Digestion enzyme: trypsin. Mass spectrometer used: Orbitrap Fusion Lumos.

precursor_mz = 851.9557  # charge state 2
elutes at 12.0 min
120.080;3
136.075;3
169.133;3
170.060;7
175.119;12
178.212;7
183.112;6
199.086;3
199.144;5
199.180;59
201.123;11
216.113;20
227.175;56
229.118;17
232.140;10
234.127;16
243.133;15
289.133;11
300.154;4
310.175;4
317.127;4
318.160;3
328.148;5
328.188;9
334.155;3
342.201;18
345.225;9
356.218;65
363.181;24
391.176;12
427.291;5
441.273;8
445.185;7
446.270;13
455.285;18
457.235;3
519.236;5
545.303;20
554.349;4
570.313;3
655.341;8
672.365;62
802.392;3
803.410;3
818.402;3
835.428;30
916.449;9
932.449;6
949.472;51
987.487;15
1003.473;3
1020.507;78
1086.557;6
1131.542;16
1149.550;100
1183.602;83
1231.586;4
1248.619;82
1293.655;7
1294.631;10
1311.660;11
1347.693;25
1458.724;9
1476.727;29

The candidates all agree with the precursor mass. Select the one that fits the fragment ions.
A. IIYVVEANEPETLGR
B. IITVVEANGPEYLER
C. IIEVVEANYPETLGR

C (IIEVVEANYPETLGR).

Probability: 0.99
Peak labels: 136.075 immonium Y | 175.119 y1 | 199.144 internal-VV | 199.180 a2 | 201.123 internal-EV-CO | 227.175 b2 | 229.118 internal-EV | 232.140 y2 | 243.133 internal-IE | 300.154 internal-VEA | 310.175 internal-EVV-H2O | 328.148 internal-PET | 328.188 internal-EVV | 342.201 internal-IEV | 345.225 y3 | 356.218 b3 | 427.291 a4 | 441.273 internal-IEVV | 446.270 y4 | 455.285 b4 | 554.349 b5 | 655.341 y6-NH3 | 672.365 y6 | 818.402 y7-NH3 | 835.428 y7 | 932.449 y8-NH3 | 949.472 y8 | 1003.473 y9-NH3 | 1020.507 y9 | 1131.542 y10-H2O | 1149.550 y10 | 1231.586 y11-NH3 | 1248.619 y11 | 1347.693 y12 | 1458.724 y13-H2O | 1476.727 y13